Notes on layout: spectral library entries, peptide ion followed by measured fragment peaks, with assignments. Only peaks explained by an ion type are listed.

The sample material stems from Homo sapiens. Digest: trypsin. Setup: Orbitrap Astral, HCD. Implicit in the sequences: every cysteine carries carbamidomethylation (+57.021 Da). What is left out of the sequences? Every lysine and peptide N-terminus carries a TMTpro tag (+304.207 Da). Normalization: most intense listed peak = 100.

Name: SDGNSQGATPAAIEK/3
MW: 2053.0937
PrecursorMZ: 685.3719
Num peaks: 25
141.102 29 internal PA-CO
169.096 51 internal PA
199.108 12 internal TP
230.113 17 internal GAT
240.133 60 internal PAA
305.214 14 tag ion
392.247 19 b1
451.320 72 y1
466.789 14 y6^2
507.273 27 b2
564.296 27 b3
580.361 100 y2
678.335 44 b4
693.446 58 y3
747.356 13 b5-H2O
764.484 41 y4
765.366 25 b5
835.525 19 y5
865.436 10 a6
893.430 25 b6
932.572 64 y6
950.455 27 b7
1021.487 27 b8
1104.527 18 b9-H2O
1122.535 30 b9
Confidence: confident, 99%

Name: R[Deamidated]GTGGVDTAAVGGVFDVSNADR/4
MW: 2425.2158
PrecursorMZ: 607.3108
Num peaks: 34
120.080 100 immonium F
157.097 15 internal GV
175.119 81 y1
187.107 16 internal VS
199.071 14 internal DT-H2O
214.119 18 internal GGV
217.083 22 internal DT
235.107 13 internal FD-CO
263.102 25 internal FD
270.107 18 internal DTA-H2O
273.119 17 y2-NH3
288.118 15 internal DTA
358.703 19 b5-H2O^2
359.156 17 internal DTAA
417.241 19 b6^2
462.299 16 b1
465.753 19 b7-H2O^2
475.225 26 y4
516.275 65 b8-H2O^2
525.280 36 b8^2
551.792 68 b9-H2O^2
560.803 17 b9^2
562.257 95 y5
587.311 26 b10-H2O^2
596.316 26 b10^2
661.325 85 y6
677.390 17 b4
717.383 25 b5-NH3
734.410 52 b5
776.353 82 y7
833.478 27 b6
923.419 91 y8
1136.530 40 y11
1191.633 15 b10
Confidence: fairly confident, 90%